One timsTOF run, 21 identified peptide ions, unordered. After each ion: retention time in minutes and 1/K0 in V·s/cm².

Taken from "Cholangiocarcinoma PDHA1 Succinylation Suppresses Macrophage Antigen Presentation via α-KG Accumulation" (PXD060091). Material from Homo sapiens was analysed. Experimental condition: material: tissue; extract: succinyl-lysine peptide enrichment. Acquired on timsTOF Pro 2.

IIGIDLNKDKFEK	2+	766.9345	36.5	1.090
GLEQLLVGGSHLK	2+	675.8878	37.9	1.032
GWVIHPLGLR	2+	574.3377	37.0	0.914
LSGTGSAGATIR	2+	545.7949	9.5	0.861
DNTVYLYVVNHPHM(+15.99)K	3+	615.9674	24.8	0.866
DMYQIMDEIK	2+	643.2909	45.1	0.942
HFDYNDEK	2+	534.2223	6.7	0.885
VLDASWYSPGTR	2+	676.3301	30.4	0.948
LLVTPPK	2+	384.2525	19.9	0.740
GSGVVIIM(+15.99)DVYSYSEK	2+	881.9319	41.9	1.090
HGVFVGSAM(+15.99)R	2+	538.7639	8.5	0.849
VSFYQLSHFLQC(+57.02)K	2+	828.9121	46.5	1.103
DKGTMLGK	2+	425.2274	6.1	0.784
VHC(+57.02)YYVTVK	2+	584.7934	13.7	0.909
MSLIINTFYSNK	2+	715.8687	45.6	0.992
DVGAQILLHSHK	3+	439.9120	19.9	0.747
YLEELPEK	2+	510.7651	19.9	0.842
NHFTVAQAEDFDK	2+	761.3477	21.1	1.007
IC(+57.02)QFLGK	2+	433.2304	19.1	0.816
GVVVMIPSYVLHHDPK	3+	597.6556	37.6	0.870
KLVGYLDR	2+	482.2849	15.8	0.839